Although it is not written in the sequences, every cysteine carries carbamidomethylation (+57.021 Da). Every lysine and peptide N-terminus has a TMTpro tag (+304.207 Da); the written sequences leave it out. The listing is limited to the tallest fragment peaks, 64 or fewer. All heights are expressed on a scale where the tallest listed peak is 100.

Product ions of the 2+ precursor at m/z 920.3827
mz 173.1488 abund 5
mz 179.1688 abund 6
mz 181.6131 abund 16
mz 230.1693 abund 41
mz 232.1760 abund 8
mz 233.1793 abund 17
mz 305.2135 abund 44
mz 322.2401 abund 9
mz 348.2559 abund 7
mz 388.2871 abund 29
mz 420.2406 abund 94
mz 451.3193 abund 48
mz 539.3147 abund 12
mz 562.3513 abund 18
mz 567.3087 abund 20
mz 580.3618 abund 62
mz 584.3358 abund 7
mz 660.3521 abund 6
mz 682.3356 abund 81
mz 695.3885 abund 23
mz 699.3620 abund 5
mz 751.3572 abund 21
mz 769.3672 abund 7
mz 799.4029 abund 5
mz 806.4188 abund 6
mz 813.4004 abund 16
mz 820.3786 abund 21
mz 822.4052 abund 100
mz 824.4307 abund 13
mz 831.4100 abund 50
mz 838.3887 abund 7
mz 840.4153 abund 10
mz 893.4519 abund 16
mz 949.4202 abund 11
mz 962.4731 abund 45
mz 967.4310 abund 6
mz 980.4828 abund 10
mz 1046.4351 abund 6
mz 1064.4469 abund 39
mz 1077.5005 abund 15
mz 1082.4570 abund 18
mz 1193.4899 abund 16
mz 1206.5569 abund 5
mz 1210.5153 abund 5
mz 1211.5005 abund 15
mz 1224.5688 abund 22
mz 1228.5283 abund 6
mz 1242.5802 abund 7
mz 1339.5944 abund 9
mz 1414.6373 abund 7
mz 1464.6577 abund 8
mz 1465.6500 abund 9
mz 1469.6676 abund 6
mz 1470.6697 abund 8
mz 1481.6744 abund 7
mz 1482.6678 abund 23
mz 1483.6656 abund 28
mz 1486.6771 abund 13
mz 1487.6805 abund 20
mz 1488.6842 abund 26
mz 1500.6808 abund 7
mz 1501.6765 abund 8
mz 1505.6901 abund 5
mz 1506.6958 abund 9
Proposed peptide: DFDS[Phospho]S[Phospho]EDEK, 0.99
Elemental formula: C59[13C]14H114N12[15N]4O34P2 | Bonds covered: 7 of 8 | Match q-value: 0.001 | Protein match: Transcriptional regulator ATRX (ATRX, P46100)
Ions assigned:
  305.2135 intact tag
  420.2406 b(1)
  451.3193 y(1)
  539.3147 a(2)
  562.3513 y(2)-18
  567.3087 b(2)
  580.3618 y(2)
  682.3356 b(3)
  695.3885 y(3)
  751.3572 b(4)-98
  806.4188 y(4)-18
  824.4307 y(4)
  893.4519 y(5)-98

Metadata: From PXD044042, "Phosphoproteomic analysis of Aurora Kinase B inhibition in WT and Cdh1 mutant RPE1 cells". Organism of origin: Homo sapiens. Sample conditions: strain: RPE1; material: cells; tmt mix: wild type and Cdh1 mutant, barasertib and untreated. Digestion enzyme: trypsin. Acquisition: HCD on Orbitrap Eclipse.